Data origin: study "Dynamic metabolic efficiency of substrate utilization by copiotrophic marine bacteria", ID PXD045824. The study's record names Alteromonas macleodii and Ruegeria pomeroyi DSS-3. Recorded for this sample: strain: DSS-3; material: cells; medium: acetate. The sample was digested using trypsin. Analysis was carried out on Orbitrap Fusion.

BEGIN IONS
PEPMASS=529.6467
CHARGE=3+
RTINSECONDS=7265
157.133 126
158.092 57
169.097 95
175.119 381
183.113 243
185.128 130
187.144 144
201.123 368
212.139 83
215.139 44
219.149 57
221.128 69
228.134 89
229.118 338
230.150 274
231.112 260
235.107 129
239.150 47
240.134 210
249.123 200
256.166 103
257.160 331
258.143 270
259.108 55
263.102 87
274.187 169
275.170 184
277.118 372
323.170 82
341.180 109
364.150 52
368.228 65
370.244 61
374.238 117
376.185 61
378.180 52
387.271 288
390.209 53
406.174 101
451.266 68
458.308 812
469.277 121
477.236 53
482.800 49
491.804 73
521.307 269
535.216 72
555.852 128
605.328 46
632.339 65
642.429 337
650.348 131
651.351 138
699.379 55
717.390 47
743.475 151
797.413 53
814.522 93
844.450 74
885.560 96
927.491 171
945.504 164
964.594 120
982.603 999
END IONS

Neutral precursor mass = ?
First m/z − 1.00728, then × 3: 1585.918 Da.

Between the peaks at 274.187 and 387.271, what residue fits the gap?
Observed difference: 113.084. Matching residue: leucine or isoleucine (L/I). Residue mass: 113.084.

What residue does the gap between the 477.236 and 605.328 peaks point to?
For a gap of 128.092, the match is lysine (K), with residue mass 128.095.

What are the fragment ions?
y1: 175.119
y2: 274.187
y3: 387.271
y4: 458.308
y6: 642.429
y7: 743.475
y10: 982.603
y10++: 491.804
y11++: 555.852
b2: 229.118
b3: 376.185
b4: 477.236
b5: 605.328
b8: 844.450
b9: 945.504
y1-NH3: 158.092
y2-NH3: 257.160
y3-NH3: 370.244
y10-H2O: 964.594
y10-H2O++: 482.800
b9-H2O: 927.491
a2: 201.123
LA-CO internal: 157.133
PA internal: 169.097
LA internal: 185.128
TL-CO internal: 187.144
TK-H2O internal: 212.139
TL internal: 215.139
FT-CO internal: 221.128
TK internal: 230.150
FT-H2O internal: 231.112
DF-CO internal: 235.107
PAA internal: 240.134
FT internal: 249.123
LAA internal: 256.166
DF internal: 263.102
PAAT internal: 341.180
DFT internal: 364.150
KPAA internal: 368.228

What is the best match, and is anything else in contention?
* LDFTKPAATLAALVR	confident

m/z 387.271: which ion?
You are looking at y3 at m/z 387.271, which corresponds to the last 3 residues (LVR), charge 1+.

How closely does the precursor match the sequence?
Calculated m/z: 529.6470; error: -0.6 ppm.